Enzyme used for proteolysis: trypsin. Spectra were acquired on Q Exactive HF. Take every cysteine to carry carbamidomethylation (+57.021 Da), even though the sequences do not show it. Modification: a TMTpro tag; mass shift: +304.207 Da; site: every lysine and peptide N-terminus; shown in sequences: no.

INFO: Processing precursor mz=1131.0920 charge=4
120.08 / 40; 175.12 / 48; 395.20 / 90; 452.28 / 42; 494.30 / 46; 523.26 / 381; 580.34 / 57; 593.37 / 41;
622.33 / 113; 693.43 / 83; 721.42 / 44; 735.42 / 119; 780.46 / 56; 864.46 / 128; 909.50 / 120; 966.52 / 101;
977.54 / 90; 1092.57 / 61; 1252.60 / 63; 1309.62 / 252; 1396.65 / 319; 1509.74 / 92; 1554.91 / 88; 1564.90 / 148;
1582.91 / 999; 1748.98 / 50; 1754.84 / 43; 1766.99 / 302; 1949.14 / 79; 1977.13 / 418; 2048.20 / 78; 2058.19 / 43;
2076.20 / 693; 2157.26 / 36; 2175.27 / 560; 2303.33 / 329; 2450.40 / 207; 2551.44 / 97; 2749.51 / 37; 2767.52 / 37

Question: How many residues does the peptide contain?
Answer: Its length is 37 residues.

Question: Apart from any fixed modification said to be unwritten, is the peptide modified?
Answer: Nope.

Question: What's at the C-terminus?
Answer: That is arginine (R).

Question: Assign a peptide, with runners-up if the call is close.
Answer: FQLSEGPSKPSPLVVQFTSEGSTLSGCDIELVGAGYR
Est. probability: 99%

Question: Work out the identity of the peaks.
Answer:
120.08  immonium F
175.12  y1
395.20  y3
452.28  b1
494.30  internal-PSPLV
523.26  y5
580.34  b2
593.37  internal-PSPLVV
622.33  y6
693.43  b3
735.42  y7
780.46  b4
864.46  y8
909.50  b5
966.52  b6
977.54  y9
1092.57  y10
1252.60  y11
1309.62  y12
1396.65  y13
1509.74  y14
1554.91  a9
1564.90  b9-H2O
1582.91  b9
1748.98  b11-H2O
1754.84  y17
1766.99  b11
1949.14  a13
1977.13  b13
2048.20  a14
2058.19  b14-H2O
2076.20  b14
2157.26  b15-H2O
2175.27  b15
2303.33  b16
2450.40  b17
2551.44  b18
2749.51  b20-H2O
2767.52  b20

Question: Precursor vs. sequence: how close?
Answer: Theory gives m/z 1131.0921; the error is then -0.1 ppm.

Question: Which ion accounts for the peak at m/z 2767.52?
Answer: The peak at m/z 2767.52 is the ion b20, which here means the first 20 residues (FQLSEGPSKPSPLVVQFTSE), charge 1+.

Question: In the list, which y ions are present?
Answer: y1, y3, y5, y6, y7, y8, y9, y10, y11, y12, y13, y14 and y17.